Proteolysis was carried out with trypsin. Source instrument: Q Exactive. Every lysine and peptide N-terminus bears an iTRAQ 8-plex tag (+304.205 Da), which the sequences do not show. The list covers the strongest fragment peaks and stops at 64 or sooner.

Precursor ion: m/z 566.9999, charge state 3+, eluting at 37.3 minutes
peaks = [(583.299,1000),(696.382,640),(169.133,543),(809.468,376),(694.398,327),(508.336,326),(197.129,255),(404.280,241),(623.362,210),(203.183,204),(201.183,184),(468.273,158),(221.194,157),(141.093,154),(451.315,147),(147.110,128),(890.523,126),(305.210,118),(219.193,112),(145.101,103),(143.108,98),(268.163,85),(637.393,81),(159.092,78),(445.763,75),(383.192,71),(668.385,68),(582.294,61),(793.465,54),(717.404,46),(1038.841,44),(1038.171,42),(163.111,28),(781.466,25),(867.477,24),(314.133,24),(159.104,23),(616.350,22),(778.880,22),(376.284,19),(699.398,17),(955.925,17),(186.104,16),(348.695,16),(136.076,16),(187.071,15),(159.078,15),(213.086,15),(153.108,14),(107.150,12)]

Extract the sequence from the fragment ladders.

The 3+ precursor ion, m/z 566.9999, has neutral mass 1697.978 Da.

The y ladder begins at 19.018 (water plus a proton) and is read from the C-terminus:
y1 451.315: +432.297 = K(+304.21)
y2 508.336: +57.021 = G
y3 623.362: +115.026 = D
y4 694.398: +71.036 = A
y5 793.465: +99.067 = V
y6 890.523: +97.058 = P
From the last y ion up to MH+: 808.46 = an unassigned stretch

b ladder, starting at 1.007 for a proton, read from the N-terminus:
b1 468.273: +467.266 = Y with the terminal +304.21
b2 583.299: +115.026 = tentatively D
b3 696.382: +113.083 = L/I
b4 809.468: +113.086 = L/I

Combined: Y[gap 115.026]LLPVADGK. These steps give only the mass of each gap. L = Leu or Ile.

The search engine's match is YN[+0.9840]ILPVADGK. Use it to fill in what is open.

N[+0.9840] weighs 115.027, for the gap of 115.026.
Total: 1697.981 Da calculated, 1697.978 Da from the precursor.

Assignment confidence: 99%
Assignments:
136.076 imm. Y
169.133 int. PV-CO
187.071 int. AD
197.129 int. PV
268.163 int. PVA
305.210 tag ion
383.192 int. PVAD
445.763 y6++
451.315 y1
468.273 b1
508.336 y2
583.299 b2
623.362 y3
668.385 a3
694.398 y4
696.382 b3
781.466 a4
793.465 y5
809.468 b4
890.523 y6